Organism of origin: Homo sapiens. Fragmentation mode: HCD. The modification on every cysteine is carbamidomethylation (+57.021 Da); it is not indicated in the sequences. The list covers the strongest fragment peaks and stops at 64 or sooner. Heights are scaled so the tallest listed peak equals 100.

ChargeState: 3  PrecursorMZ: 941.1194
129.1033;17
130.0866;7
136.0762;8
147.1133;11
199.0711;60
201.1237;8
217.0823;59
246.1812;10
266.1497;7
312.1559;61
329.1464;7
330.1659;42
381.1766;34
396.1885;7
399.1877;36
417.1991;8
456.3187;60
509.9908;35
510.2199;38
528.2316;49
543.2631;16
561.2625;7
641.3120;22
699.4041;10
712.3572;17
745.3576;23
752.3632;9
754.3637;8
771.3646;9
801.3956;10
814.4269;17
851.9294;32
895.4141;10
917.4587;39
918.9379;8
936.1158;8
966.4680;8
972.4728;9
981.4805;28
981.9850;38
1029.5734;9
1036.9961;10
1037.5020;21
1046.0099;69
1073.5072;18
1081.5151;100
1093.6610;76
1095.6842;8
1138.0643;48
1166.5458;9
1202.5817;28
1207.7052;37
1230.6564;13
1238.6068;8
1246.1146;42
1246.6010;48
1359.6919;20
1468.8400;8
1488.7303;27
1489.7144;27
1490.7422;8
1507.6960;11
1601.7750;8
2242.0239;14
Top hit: ESLSELAEQMTIEENSSKDNEPIVK as its M+1 isotope
Estimated confidence: 90%
Modifications: none | Chemical formula: C117H194N30O48S | Calculated mass: 2819.3382 Da | Intensity explained: 67% | Protein match: Cyclin-dependent kinase 17 (CDK17, Q00537) | Location: 20-44 | Organism: Homo sapiens | Measured neutral mass: 2820.336 Da (M+1 peak) | Stretches of unproven order: E1-S2, N15-S16, S17-K18, N20-E21, P22-I23
Fragment ions: 129.1033 y1-18, 130.0866 y1-17, 147.1133 y1, 199.0711 b2-18, 201.1237 SL internal, 217.0823 b2, 246.1812 y2, 312.1559 b3-18, 329.1464 AEQ internal, 330.1659 b3, 399.1877 b4-18, 417.1991 b4, 456.3187 y4, 528.2316 b5-18, 641.3120 b6-18, 699.4041 y6, 712.3572 b7-18, 801.3956 y14^2, 814.4269 y7, 851.9294 y15^2, 917.4587 y16^2, 972.4728 y17-18^2, 981.4805 y17^2, 981.9850 y17^2 iso1, 1029.5734 y9, 1036.9961 y18-18^2, 1037.5020 y18-17^2, 1046.0099 y18^2, 1081.5151 y19^2, 1138.0643 y20^2, 1202.5817 y21^2, 1230.6564 y11, 1246.1146 y22^2, 1359.6919 y12, 1488.7303 y13, 1601.7750 y14